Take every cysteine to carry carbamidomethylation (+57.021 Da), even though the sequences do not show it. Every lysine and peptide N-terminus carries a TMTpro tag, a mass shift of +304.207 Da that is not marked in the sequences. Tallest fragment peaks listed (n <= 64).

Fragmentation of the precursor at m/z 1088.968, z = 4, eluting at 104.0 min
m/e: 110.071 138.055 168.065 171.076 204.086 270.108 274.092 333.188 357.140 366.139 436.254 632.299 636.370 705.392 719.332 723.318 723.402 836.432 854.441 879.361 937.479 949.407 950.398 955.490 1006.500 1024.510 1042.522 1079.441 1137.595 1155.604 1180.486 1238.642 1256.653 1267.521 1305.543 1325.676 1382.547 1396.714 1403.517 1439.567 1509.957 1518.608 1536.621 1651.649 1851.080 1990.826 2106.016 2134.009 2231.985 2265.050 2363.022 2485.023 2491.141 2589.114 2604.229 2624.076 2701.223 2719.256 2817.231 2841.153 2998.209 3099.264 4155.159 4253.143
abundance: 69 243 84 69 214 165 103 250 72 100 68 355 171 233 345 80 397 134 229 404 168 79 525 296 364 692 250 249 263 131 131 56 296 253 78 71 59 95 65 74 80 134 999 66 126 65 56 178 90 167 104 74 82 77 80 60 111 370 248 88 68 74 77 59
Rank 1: MSLSMTSITSASEAS[+79.9663]PEHMPELDPGDSTEACSPSDTGR (0.70); MSLSMTSITSAS[+79.9663]EASPEHMPELDPGDSTEACSPSDTGR (0.15); MSLSMTSITS[+79.9663]ASEASPEHMPELDPGDSTEACSPSDTGR (0.10)
Explained peaks, assuming the first: 110.071 Imm-H | 270.108 int(DPG) | 333.188 y3 | 357.140 int(PGDS) | 436.254 b1 | 632.299 y6 | 636.370 b3 | 705.392 b4-H2O | 719.332 y7 | 723.402 b4 | 836.432 b5-H2O | 854.441 b5 | 879.361 y8 | 937.479 b6-H2O | 950.398 y9 | 955.490 b6 | 1024.510 b7-H2O | 1042.522 b7 | 1079.441 y10 | 1137.595 b8-H2O | 1155.604 b8 | 1180.486 y11 | 1238.642 b9-H2O | 1256.653 b9 | 1267.521 y12 | 1325.676 b10-H2O | 1382.547 y13 | 1396.714 b11-H2O | 1439.567 y14 | 1518.608 y15-H2O | 1536.621 y15 | 1651.649 y16 | 1990.826 y19 | 2134.009 b18-H3PO4 | 2231.985 b18 | 2265.050 b19-H3PO4 | 2363.022 b19 | 2485.023 y23 | 2491.141 b21-H3PO4 | 2589.114 b21 | 2604.229 b22-H3PO4 | 2719.256 b23-H3PO4 | 2817.231 b23 | 2841.153 y27-H3PO4

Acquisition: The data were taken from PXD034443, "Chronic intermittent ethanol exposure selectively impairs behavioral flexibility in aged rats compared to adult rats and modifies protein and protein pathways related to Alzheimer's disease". The sample under study is from Rattus norvegicus. The digest was prepared with trypsin. Data acquired on Q Exactive HF.